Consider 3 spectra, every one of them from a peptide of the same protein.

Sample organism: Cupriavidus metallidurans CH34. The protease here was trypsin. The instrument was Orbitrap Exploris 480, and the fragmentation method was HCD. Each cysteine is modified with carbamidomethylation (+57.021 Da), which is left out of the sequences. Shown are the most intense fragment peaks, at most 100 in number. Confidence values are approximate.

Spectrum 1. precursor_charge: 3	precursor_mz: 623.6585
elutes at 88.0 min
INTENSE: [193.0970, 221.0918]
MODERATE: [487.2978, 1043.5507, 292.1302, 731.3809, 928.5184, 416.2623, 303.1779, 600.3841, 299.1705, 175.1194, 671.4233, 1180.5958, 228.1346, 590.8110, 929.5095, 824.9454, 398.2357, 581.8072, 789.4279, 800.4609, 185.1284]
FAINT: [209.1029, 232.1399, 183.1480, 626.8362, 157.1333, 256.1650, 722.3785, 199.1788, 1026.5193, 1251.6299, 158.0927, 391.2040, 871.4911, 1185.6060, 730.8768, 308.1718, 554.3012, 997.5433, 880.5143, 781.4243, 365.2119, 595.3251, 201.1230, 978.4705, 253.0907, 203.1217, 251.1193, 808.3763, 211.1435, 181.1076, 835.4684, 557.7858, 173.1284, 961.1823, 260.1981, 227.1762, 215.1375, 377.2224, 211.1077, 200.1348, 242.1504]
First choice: GYAVQVAHN(deam)GAEALALAGR
Chance of being right: 0.95
Peak assignments: a2 = 193.0970, b2 = 221.0918, y5 = 487.2978, y11 = 1043.5507, b3 = 292.1302, y15-NH3^2 = 731.3809, y10 = 928.5184, y4 = 416.2623, y3 = 303.1779, y6 = 600.3841, internal AVQ = 299.1705, y1 = 175.1194, y7 = 671.4233, y12 = 1180.5958, internal VQ = 228.1346, y12^2 = 590.8110, y17^2 = 824.9454, y12-H2O^2 = 581.8072, y16^2 = 789.4279, y8 = 800.4609, internal AL = 185.1284, internal AH = 209.1029, y2 = 232.1399, internal AL-CO = 157.1333, internal ALA = 256.1650, y11-NH3 = 1026.5193, y13 = 1251.6299, y1-NH3 = 158.0927, b4 = 391.2040, y9 = 871.4911, y15-H2O^2 = 730.8768, internal VAH = 308.1718, internal AH-CO = 181.1076, internal LAG = 242.1504

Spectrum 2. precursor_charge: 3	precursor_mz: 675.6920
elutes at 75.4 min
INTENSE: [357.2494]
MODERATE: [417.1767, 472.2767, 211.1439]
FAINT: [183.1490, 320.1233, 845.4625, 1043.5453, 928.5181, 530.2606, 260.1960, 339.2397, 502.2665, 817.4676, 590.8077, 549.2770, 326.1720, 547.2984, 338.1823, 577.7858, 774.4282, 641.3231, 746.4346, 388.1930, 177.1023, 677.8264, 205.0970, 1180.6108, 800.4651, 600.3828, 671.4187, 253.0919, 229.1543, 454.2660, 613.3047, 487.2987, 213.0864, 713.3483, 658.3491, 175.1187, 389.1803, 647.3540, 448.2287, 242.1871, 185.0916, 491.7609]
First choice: RGYAVQVAHN(deam)GAEALALAGR
Chance of being right: 0.99
Peak assignments: b8 = 845.4625, y11 = 1043.5453, y10 = 928.5181, a8 = 817.4676, y12^2 = 590.8077, b10^2 = 549.2770, b5 = 547.2984, b6^2 = 338.1823, b11^2 = 577.7858, b7 = 774.4282, a7 = 746.4346, b13^2 = 677.8264, y12 = 1180.6108, y8 = 800.4651, y6 = 600.3828, y7 = 671.4187, b12^2 = 613.3047, y5 = 487.2987, b14^2 = 713.3483, y1 = 175.1187, b4 = 448.2287, b9^2 = 491.7609

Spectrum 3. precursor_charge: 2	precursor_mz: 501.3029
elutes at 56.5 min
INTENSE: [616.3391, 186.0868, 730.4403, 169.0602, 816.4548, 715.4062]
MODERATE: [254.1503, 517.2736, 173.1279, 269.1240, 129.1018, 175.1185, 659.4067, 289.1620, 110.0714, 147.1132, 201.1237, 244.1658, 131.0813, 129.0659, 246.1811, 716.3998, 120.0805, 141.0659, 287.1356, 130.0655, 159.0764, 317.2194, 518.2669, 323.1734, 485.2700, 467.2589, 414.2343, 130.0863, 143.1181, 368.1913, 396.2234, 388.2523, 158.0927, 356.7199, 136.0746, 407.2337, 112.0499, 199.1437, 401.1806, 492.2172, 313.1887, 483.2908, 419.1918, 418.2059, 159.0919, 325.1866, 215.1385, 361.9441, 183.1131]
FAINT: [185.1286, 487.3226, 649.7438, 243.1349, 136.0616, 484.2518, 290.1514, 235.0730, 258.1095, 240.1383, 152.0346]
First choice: ASIATAVAAVK
Chance of being right: 0.99
Peak assignments: y8 = 730.4403, b3-H2O = 254.1503, y1-H2O = 129.1018, y7 = 659.4067, y1 = 147.1132, y5^2 = 244.1658, a2 = 131.0813, y2 = 246.1811, b2-H2O = 141.0659, b2 = 159.0764, y3 = 317.2194, y1-NH3 = 130.0863, y4 = 388.2523, y8-H2O^2 = 356.7199, internal AVAA = 313.1887, b4-H2O = 325.1866, y5 = 487.3226

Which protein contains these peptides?
RegA, response regulator containing a Fis-type DNA-binding domain (regA, Q1LS55).

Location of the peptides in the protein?
RGYAVQVAHNGAEALALAGR (23-42), GYAVQVAHNGAEALALAGR (24-42), ASIATAVAAVK (92-102).

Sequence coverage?
The coverage comes to 31 of 187 residues, or 17%.